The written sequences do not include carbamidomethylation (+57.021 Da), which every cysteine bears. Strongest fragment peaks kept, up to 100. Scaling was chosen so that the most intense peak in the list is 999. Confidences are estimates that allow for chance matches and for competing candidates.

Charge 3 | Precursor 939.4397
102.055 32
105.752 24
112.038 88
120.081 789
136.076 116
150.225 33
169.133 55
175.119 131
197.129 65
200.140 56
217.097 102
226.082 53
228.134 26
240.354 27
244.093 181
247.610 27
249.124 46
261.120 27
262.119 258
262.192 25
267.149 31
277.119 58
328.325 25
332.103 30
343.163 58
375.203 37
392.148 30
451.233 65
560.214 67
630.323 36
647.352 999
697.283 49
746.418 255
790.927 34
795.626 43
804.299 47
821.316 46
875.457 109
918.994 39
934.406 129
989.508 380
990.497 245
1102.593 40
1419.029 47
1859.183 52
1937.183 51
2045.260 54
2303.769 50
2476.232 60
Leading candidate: FNIDCGNIFFENENINEVPVFER - 0.99
PTMs: only the fixed ones
Formula: C126H182N32O40S
Precursor mass error: +2.2 ppm
Backbone bonds with an ion: 11 of 22
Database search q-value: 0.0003
Order taken from the database: F1-N2, D4-N7, F9-N14, P19-V20, F21-E22
What each peak is:
102.055 → imm. E
120.081 → imm. F
169.133 → int(VP-28)
175.119 → y1
197.129 → int(VP)
200.140 → int(NI-28)
226.082 → int(EN-18)
228.134 → int(NI)
244.093 → int(EN)
249.124 → int(FE-28)
262.119 → b2
277.119 → int(FE)
332.103 → int(CGN)
343.163 → int(NID)
375.203 → b3
451.233 → y3
630.323 → y5-17
647.352 → y5
746.418 → y6
804.299 → b7-17
821.316 → b7
875.457 → y7
934.406 → b8
989.508 → y8
1102.593 → y9

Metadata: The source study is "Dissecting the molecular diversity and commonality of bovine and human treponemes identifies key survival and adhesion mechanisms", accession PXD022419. Experimental condition: organism: Treponema pedis; material: cell pellet. Proteins were proteolysed with trypsin. The experiment used Q Exactive as its mass spectrometer.